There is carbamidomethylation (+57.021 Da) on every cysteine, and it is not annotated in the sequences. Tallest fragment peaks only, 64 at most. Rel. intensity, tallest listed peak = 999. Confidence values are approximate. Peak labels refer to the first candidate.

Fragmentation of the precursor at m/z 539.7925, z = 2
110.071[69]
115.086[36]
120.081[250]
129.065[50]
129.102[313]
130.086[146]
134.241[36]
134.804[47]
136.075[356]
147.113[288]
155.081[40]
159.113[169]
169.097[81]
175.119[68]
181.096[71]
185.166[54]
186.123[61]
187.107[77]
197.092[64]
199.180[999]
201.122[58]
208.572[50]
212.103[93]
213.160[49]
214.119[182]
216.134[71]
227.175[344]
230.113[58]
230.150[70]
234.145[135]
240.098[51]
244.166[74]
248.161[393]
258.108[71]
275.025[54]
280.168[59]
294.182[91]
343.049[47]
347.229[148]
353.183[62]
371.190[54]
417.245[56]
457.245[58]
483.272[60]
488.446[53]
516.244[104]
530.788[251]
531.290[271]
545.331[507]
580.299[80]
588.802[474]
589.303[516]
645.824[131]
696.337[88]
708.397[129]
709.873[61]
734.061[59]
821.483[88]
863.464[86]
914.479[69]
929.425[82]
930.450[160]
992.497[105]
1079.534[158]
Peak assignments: 129.102 is y1-H2O; 130.086 is y1-NH3; 136.075 is imm(Y); 147.113 is y1; 216.134 is y2-H2O; 230.113 is a2; 234.145 is y2; 240.098 is b2-H2O; 258.108 is b2; 347.229 is y3; 353.183 is b3-H2O; 371.190 is b3; 516.244 is b4-H2O; 530.788 is prec-H2O++; 531.290 is prec-H2O++ 13C; 545.331 is y5; 708.397 is y6; 821.483 is y7
Candidate sequences:
1) QELYPTLSK (very high, 99%)
Modifications: none; Precursor error: -0.2 ppm; Backbone bonds with an ion: 6 of 8; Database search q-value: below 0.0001; Source protein: U3 small nucleolar RNA-associated protein 20 (UTP20, P35194); Order taken from the database: Q1-E2, P5-T6

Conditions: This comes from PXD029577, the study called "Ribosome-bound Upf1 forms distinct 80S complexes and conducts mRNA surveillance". This sample is of Saccharomyces cerevisiae origin. The sample: method: Orbitrap Fusion Lumos, C-terminal FLAG tag dataset. enzyme=trypsin.